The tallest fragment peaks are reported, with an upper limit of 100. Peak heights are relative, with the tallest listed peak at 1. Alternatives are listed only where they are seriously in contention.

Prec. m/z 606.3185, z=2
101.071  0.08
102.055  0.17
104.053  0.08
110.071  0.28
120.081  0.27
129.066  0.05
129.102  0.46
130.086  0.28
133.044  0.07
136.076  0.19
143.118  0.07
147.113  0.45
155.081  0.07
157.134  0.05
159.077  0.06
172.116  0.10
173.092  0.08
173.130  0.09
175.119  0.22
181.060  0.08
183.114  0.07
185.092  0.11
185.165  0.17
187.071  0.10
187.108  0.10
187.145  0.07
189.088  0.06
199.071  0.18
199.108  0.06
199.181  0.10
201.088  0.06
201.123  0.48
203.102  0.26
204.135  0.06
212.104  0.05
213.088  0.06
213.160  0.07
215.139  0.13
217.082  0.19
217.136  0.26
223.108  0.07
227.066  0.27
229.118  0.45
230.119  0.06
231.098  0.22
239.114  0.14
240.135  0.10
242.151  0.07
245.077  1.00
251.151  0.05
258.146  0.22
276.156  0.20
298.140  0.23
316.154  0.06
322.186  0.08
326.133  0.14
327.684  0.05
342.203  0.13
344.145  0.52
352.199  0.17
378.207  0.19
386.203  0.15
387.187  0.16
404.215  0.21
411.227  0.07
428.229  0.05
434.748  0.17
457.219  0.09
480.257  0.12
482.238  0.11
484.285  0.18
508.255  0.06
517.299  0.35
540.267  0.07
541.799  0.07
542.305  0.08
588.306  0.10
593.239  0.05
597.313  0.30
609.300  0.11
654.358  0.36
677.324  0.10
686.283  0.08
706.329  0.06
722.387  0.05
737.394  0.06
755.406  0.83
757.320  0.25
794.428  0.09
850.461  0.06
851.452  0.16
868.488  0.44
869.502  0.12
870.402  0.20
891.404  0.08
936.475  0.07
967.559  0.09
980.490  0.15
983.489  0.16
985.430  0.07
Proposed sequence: EDVITHLQEK
Chance of being right: 99%
Modified residues: none | Elemental formula: C52H86N14O19 | Monoisotopic mass: 1210.6194 Da | Error: +2.5 ppm | Cleavages seen: 9 of 9 | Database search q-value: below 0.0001 | Protein's organism: Homo sapiens | Neutral mass: 1210.622 Da
Explained peaks: 147.113 -> y1 +K, 276.156 -> y2 +E, 404.215 -> y3 +Q, 517.299 -> y4 +L, 654.358 -> y5 +H, 327.684 -> y5(2+), 755.406 -> y6 +T, 378.207 -> y6(2+), 868.488 -> y7 +I, 434.748 -> y7(2+), 967.559 -> y8 +V, 484.285 -> y8(2+), 541.799 -> y9(2+) +D, 245.077 -> b2 +ED, 344.145 -> b3 +V, 936.475 -> b8, 129.102 -> y1-18, 130.086 -> y1-17, 258.146 -> y2-18, 386.203 -> y3-18, 387.187 -> y3-17, 737.394 -> y6-18, 227.066 -> b2-18, 326.133 -> b3-18, 540.267 -> b5-18, 677.324 -> b6-18, 102.055 -> a1, 217.082 -> a2, 316.154 -> a3, 597.313 -> p-18(2+), 185.165 -> int. VI-28, 187.145 -> int. IT-28, 213.160 -> int. VI, 215.139 -> int. IT, 239.114 -> int. TH, 242.151 -> int. LQ, 251.151 -> int. HL, 352.199 -> int. ITH, 480.257 -> int. THLQ, 508.255 -> int. HLQE, 101.071 -> immonium Q, 110.071 -> immonium H, 542.305 -> y9(2+)+i

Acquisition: The study's record names Homo sapiens and Mus musculus. Experimental condition: material: pancreatic islets. Enzymatic digestion was performed using trypsin. The fragmentation method was HCD, and the measurements were made on Q Exactive.